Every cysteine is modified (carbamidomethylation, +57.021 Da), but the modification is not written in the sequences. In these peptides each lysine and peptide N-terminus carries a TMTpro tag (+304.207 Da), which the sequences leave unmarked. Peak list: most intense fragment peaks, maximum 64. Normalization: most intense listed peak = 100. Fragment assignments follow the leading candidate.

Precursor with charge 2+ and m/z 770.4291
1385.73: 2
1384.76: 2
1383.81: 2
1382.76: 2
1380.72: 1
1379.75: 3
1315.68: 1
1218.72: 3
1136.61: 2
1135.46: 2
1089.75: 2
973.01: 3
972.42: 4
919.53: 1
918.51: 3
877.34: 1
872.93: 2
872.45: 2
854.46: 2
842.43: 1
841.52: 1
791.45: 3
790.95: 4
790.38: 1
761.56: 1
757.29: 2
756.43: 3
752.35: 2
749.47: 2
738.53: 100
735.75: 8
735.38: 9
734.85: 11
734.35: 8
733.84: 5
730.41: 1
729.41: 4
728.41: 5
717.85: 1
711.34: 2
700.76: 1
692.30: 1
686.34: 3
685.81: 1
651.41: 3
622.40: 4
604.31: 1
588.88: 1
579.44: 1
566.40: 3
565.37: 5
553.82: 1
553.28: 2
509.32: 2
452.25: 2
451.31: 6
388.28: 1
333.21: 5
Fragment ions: 451.31 (y_3 +EM(ox)R) | 918.51 (y_8) | 622.40 (b_3 +GFL) | 1218.72 (b_9) | 452.25 (y_3+i) | 919.53 (y_8+i)
Leading candidate: GFLPASLVEM(ox)R, probability 90%
Precursor mass error: -1.0 ppm | Bond coverage: 3 of 10

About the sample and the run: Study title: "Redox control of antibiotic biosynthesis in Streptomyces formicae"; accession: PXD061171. Sample organism: Streptomyces formicae. The proteins had been digested by trypsin. MS2 spectra: CID, acquired on Orbitrap Eclipse. Fragment masses are of low resolution, good to about 0.5 m/z.